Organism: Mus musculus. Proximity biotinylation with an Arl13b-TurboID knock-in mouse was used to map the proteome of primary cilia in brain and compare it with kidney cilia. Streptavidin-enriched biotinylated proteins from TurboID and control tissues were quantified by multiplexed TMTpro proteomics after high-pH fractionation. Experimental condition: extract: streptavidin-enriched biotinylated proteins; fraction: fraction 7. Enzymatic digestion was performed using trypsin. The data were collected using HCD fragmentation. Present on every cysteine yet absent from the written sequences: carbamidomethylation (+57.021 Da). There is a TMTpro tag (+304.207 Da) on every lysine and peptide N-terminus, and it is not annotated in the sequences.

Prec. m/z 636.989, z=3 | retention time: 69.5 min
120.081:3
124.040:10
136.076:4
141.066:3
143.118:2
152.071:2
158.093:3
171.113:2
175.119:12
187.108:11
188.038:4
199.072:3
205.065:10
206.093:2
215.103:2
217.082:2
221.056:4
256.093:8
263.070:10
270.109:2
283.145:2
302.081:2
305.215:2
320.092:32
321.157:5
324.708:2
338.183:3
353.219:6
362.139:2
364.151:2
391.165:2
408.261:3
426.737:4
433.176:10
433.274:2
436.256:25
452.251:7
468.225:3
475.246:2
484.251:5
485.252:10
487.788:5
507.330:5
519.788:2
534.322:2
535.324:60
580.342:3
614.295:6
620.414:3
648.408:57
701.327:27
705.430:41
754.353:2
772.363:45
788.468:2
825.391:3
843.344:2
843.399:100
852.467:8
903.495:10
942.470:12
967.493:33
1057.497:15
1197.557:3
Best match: MVIGM(ox)DVAASEFYR
Probability correct: 99%
Molecular formula: C78[13C]7H134N18[15N]2O25S2
Theoretical neutral mass: 1907.9446 Da
Matched intensity: 88%
Bond coverage: 13 of 13
Taxon: Mus musculus
Residues whose order the peaks leave open: none
Peak assignments:
120.081 F immonium
136.076 Y immonium
143.118 internal IG-CO
158.093 y1-NH3
171.113 internal IG
175.119 y1
187.108 internal DV-CO
199.072 internal SE-H2O
205.065 internal GM(ox)
215.103 internal DV
217.082 internal SE
263.070 internal M(ox)D
305.215 whole tag
320.092 internal GM(ox)D
321.157 y2-NH3
338.183 y2
362.139 internal M(ox)DV
364.151 internal SEF
408.261 a1
433.176 internal IGM(ox)D
436.256 b1
468.225 y3-NH3
485.252 y3
507.330 a2
535.324 b2
614.295 y4
620.414 a3
648.408 b3
701.327 y5
705.430 b4
754.353 y6-H2O
772.363 y6
788.468 b5-CH4SO
825.391 y7-H2O
843.399 y7
852.467 b5
903.495 b6-CH4SO
942.470 y8
967.493 b6
1057.497 y9
1197.557 y11-CH4SO